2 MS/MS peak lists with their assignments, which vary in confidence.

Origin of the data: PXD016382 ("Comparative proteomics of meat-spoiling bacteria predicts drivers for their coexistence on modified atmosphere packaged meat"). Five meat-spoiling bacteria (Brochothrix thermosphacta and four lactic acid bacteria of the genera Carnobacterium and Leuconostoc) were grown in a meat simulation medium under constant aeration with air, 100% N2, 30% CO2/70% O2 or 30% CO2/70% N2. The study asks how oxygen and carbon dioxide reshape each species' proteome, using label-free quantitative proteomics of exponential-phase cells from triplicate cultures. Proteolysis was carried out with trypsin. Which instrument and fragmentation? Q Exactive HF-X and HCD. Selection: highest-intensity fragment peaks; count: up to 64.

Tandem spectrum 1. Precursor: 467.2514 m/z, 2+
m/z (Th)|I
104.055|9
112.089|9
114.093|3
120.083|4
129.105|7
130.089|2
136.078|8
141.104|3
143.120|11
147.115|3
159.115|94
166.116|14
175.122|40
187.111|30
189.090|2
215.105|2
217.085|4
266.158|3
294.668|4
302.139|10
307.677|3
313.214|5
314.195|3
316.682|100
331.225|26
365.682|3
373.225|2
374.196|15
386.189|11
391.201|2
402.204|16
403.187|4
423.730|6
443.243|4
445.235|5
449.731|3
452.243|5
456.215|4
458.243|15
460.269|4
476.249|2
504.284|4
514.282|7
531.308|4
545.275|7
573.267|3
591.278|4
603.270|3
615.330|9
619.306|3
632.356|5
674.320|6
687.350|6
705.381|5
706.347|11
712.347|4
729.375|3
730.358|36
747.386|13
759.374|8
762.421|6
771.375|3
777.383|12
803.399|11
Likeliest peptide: SVDTAERR
Reliability: 0.90
Error: +22.1 ppm
Intensity explained: 70%
Bond coverage: 7 of 7
Peptide ends: one end was not made by the enzyme
Assigned peaks:
y5++	316.682
a2	159.115
y1	175.122
y6-NH3	730.358
b2	187.111
y2	331.225
y6++	374.196
precursor-H2O++	458.243
y6	747.386
b3	302.139
immonium R-NH3	112.089
y5-NH3	615.330
b7	759.374
y4-NH3	514.282
y7++	423.730
y5	632.356
y2-H2O	313.214
y3-NH3	443.243
y4	531.308
b4	403.187
int(DT)	217.085
y3	460.269
b5-H2O	456.215
y6-H2O	729.375
y6-NH3++	365.682
b6	603.270
y2-NH3	314.195
y4++	266.158
y5-H2O++	307.677
int(DT-CO)	189.090
int(VD)	215.105

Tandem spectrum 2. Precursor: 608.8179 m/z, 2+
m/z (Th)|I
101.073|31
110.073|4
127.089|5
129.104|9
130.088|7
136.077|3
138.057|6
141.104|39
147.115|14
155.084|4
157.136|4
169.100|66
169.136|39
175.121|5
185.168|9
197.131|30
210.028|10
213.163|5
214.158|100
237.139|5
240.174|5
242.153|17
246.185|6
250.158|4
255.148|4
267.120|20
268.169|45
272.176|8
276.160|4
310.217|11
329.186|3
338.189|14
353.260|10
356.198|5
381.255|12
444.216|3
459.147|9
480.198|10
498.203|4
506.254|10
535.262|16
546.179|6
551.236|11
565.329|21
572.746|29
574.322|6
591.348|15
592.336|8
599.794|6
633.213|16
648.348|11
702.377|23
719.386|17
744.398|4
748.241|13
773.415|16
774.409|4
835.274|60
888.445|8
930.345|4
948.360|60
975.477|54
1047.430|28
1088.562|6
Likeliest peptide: [+57.0215]-ALSDAPVTEEK
Reliability: 0.80
Alternative assignments: other (prob. 0.20)
Assigned peaks:
a2	214.158
y9	975.477
int(APV)	268.169
a1	101.073
y6	702.377
b2	242.153
y7	773.415
y1	147.115
y4	506.254
y1-H2O	129.104
y8	888.445
y1-NH3	130.088
y10	1088.562
y2	276.160
b4	444.216
b3	329.186